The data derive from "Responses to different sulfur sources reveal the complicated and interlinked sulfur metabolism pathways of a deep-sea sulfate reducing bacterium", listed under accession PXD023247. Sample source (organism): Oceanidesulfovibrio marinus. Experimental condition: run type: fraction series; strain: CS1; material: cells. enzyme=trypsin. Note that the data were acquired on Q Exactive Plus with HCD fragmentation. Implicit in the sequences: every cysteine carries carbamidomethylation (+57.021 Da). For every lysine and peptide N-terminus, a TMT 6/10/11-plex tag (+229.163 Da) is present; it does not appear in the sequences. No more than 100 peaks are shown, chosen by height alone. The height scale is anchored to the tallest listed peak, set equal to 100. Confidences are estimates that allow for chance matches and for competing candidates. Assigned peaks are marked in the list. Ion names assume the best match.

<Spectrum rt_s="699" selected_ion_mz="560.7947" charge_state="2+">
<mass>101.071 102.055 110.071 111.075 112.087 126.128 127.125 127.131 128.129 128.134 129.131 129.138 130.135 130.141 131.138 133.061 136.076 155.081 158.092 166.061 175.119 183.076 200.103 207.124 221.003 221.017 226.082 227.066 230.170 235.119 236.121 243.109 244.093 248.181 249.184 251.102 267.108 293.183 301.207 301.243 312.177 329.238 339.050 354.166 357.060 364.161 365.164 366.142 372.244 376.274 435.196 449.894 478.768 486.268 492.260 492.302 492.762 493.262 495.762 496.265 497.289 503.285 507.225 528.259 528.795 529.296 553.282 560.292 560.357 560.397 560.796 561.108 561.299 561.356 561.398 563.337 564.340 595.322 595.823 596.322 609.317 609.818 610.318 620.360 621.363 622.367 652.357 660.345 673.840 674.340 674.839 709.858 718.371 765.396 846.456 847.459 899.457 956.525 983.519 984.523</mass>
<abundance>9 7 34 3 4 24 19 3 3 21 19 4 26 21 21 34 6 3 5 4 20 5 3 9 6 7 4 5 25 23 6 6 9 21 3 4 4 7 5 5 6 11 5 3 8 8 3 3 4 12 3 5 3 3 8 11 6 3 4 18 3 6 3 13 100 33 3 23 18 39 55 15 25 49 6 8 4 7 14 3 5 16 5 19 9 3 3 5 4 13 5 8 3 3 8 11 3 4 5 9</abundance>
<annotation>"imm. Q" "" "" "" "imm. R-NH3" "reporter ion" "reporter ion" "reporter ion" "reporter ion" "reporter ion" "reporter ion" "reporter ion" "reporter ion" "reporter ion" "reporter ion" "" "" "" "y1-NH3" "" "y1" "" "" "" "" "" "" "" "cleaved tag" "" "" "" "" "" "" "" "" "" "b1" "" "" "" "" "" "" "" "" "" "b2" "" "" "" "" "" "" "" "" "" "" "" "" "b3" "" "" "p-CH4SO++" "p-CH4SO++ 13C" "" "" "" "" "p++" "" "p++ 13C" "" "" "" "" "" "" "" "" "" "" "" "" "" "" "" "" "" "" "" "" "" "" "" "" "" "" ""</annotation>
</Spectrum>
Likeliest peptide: AAMPAQM(ox)R, probability 90%
Formula: C43[13C]4H82N13[15N]O13S2 | Calculated mass: 1119.5732 Da | Explained intensity: 39% | Backbone bonds with an ion: 4 of 7 | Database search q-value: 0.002 | Measured neutral mass: 1119.575 Da | Order taken from the database: P4-M7